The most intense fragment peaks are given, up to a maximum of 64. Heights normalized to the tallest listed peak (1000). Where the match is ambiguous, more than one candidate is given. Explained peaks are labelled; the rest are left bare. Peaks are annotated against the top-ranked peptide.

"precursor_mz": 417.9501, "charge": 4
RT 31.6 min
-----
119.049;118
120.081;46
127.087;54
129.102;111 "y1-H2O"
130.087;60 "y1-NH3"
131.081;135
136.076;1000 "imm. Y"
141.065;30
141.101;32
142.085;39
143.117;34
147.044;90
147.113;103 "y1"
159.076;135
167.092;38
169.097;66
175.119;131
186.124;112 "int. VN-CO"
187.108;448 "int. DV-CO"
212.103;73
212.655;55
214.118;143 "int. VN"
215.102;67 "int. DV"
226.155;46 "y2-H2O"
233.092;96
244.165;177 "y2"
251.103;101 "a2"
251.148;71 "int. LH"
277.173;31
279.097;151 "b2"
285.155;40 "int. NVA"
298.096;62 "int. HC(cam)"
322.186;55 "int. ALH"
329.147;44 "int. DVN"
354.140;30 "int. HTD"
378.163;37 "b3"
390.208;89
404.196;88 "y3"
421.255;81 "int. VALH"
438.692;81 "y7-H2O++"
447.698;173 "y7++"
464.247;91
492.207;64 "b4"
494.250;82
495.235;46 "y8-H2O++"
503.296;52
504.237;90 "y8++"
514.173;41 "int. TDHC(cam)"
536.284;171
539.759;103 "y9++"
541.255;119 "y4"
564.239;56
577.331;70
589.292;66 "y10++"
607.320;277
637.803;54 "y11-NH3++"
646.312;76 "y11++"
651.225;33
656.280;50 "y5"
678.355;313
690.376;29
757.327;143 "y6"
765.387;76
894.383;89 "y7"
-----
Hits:
1) YDVNVALHTDHC(cam)PK - 0.99
Mods: carbamidomethylation on C12; Chemical formula: C72H109N21O23S; Calculated monoisotopic mass: 1667.7726 Da; Precursor mass error: -0.8 ppm; Cleavages seen: 12 of 13; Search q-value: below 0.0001; Taxon: Amycolatopsis mediterranei

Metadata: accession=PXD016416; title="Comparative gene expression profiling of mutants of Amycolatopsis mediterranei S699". Organism of origin: Amycolatopsis mediterranei S699. The sample: material: cells. Enzyme used for proteolysis: trypsin. MS/MS acquired on Q Exactive.